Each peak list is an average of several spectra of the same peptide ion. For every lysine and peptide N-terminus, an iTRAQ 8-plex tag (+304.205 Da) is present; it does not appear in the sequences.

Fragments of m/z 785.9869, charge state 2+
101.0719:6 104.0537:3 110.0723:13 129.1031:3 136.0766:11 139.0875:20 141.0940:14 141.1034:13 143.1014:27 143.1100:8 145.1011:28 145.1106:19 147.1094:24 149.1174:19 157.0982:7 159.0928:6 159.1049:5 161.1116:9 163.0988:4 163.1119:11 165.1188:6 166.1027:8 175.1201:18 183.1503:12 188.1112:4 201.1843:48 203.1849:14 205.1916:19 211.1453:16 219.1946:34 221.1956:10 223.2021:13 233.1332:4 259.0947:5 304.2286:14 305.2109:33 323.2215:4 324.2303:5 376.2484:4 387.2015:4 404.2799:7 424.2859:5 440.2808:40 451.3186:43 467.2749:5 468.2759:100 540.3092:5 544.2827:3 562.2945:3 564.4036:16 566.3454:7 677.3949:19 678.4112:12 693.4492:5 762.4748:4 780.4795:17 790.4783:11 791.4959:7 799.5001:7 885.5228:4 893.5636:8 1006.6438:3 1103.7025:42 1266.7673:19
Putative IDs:
- YPLISELK (confident, 99%)
Elemental formula: C60[13C]14H123N15[15N]2O19
Backbone bonds with an ion: 7 of 7
From protein: Bifunctional aldehyde-alcohol dehydrogenase AdhE (adhE, P0A9Q7)
Position in protein: 848-855
Taxon: Escherichia coli
Residues the ladder does not order: none
Fragment annotation:
mz,ion
451.32,y1+
564.40,y2+
693.45,y3+
780.48,y4+
893.56,y5+
1006.64,y6+
1103.70,y7+
468.28,b1+
678.41,b3+
791.50,b4+
762.47,y4-H2O+
440.28,a1+
324.23,int PLI
540.31,int PLISE
136.08,imm. Y
305.21,intact tag

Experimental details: The sample was taken from Escherichia coli. The fragmentation method was HCD.